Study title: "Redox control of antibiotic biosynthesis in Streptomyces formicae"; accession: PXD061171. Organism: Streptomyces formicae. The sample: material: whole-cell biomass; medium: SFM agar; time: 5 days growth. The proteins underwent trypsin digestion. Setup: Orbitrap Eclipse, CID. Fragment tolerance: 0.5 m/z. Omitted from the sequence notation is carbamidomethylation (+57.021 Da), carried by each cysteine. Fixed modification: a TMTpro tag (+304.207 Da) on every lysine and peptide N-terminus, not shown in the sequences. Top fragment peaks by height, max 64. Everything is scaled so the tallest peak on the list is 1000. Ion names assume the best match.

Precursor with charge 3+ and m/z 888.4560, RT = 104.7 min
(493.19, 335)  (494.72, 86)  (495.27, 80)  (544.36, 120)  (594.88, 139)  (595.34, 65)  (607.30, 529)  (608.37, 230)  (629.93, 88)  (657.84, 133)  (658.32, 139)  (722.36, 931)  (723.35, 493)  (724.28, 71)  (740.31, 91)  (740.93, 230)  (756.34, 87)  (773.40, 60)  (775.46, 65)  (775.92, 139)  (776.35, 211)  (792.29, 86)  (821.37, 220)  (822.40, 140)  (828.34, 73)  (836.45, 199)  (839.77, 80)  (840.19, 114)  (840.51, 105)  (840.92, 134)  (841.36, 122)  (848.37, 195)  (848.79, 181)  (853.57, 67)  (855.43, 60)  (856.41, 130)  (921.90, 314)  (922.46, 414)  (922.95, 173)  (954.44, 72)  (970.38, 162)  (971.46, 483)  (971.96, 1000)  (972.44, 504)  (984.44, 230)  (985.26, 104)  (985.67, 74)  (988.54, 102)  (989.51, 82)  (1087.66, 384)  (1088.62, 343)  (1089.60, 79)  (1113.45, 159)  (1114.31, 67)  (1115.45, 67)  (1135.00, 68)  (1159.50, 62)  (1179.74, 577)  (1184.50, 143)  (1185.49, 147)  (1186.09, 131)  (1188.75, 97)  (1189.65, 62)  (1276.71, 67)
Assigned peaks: 493.19 = y4-NH3 or y8^2+ | 607.30 = y5 | 608.37 = y5 iso1 | 722.36 = y6 | 723.35 = y6 iso1 | 740.31 = b12^2+ | 776.35 = b13^2+ | 821.37 = y7 | 822.40 = y7 iso1 | 828.34 = b5-H2O | 840.92 = b14^2+ | 922.46 = b15^2+ | 971.96 = b16^2+ | 984.44 = y8 | 985.26 = y8 iso1 | 988.54 = b7 | 989.51 = b7 iso1 | 1087.66 = b8 | 1113.45 = y9 | 1114.31 = y9 iso1 | 1159.50 = b19^2+ | 1184.50 = y10 | 1188.75 = b9 | 1189.65 = b9 iso1
ID: DALLEAAVTSGFAEYVDPYTAR
Confidence in the match: 0.90
Alternative assignments: nothing close
Modifications: only the fixed ones | Bond coverage: 10 of 21 | Precursor neutral mass: 2662.346 Da | Order taken from the database: D1-A7, S10-F12, P18-Y19, T20-R22